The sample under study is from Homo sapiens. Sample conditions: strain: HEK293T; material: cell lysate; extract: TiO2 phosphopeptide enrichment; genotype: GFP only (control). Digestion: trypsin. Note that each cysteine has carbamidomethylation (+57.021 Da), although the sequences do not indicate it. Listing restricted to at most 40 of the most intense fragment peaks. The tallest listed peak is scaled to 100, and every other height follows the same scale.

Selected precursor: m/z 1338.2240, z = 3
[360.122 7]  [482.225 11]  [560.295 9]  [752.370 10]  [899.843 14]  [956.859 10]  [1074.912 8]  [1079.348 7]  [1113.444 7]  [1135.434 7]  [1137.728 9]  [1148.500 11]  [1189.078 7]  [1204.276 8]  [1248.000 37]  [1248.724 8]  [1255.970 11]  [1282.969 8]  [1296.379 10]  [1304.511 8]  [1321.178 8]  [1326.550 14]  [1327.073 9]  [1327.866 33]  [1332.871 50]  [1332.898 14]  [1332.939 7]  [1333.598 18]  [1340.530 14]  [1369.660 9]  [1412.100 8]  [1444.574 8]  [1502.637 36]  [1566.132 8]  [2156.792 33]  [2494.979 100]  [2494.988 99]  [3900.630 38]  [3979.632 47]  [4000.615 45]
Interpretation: [Gln->pyro-Glu]-QQLEEEEENFSRPQIDENPLDDNS[Phospho]EEEM[Oxidation]EDAPK
Match confidence: less likely
Runners-up: GEASSSDEGSDSSSSSSESEMTSESEEEQLEPASWSRK (less likely)
Observed mass: 4011.650 Da
Peak assignments under the best match: 1502.637 (b12), 1255.970 (y21++), 1148.500 (b19++), 482.225 (b4)